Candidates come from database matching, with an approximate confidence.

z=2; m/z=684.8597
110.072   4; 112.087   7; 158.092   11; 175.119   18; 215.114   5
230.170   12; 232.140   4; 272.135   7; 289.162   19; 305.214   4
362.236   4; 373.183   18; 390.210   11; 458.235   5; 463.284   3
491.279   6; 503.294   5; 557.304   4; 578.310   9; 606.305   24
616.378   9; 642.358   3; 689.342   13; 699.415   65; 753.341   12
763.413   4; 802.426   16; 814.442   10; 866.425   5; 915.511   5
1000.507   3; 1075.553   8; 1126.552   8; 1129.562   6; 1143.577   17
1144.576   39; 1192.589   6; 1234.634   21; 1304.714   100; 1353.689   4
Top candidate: (tmtpro)-GEDM(ox)LITGGR (prob. 0.99)
Mods: a TMTpro tag on the N-terminus and oxidation on M4 | Elemental formula: C50[13C]7H98N14[15N]2O20S | Share of listed intensity explained: 55% | Bonds covered: 9 of 9 | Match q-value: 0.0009 | Protein match: Aldehyde oxidase (AOX1, Q06278) | Position in protein: 839-848 | Species: Homo sapiens | Order taken from the database: none
Annotation:
112.087	Imm-R-17
158.092	y1-17
175.119	y1
215.114	y2-17
232.140	y2
272.135	y3-17
289.162	y3
305.214	whole tag
362.236	b1
373.183	y4-17
390.210	y4
463.284	a2
491.279	b2
503.294	y5
578.310	a3
606.305	b3
616.378	y6
689.342	b4-64
699.415	y7-64
753.341	b4
763.413	y7
802.426	b5-64
814.442	y8-64
866.425	b5
915.511	b6-64

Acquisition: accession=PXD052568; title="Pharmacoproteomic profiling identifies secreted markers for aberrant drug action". Source organism: Homo sapiens. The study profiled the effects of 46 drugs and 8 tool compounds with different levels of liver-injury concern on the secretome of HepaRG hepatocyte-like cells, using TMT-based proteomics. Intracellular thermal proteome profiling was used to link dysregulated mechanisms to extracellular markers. The sample: strain: HepaRG. Proteolytic enzyme: trypsin.